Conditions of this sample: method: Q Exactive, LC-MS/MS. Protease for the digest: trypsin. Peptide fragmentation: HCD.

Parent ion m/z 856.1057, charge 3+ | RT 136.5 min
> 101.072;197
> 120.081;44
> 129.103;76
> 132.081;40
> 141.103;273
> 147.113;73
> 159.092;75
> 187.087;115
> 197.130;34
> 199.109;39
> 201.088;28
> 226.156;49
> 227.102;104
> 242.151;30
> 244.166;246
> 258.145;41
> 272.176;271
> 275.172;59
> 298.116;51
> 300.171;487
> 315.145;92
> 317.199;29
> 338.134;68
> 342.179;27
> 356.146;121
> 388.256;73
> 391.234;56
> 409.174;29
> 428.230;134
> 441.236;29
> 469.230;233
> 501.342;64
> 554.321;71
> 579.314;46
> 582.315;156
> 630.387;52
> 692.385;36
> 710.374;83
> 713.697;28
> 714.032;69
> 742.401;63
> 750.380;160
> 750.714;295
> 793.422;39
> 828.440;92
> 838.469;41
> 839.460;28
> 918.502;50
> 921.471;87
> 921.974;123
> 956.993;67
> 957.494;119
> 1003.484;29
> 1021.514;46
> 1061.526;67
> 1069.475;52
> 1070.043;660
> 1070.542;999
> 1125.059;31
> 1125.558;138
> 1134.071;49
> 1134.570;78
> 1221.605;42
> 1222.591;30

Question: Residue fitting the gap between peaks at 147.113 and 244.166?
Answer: The gap comes to 97.053. The residue that fits is proline (P), residue mass 97.053.

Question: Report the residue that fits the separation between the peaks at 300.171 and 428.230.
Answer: Observed difference: 128.059. Matching residue: glutamine (Q). Residue mass: 128.059.

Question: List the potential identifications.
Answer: LWQPEAGEATPRSPQPELSTFPK
ID confidence: confident

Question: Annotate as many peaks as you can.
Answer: y1 (147.113); y2 (244.166); y3 (391.234); y5 (579.314); y8 (918.502); y13++ (742.401); y15++ (828.440); y17++ (921.471); y18++ (956.993); y19++ (1021.514); y20++ (1070.043); y20+++ (713.697); y21++ (1134.071); b2 (300.171); b3 (428.230); y1-H2O (129.103); y2-H2O (226.156); y20-NH3++ (1061.526); y21-H2O++ (1125.059); y21-NH3++ (1125.558); a2 (272.176); imm(Q) (101.072); imm(F) (120.081); imm(W) (159.092); y20+++ isotope (714.032); y17++ isotope (921.974); y18++ isotope (957.494); y20++ isotope (1070.542); y21++ isotope (1134.570)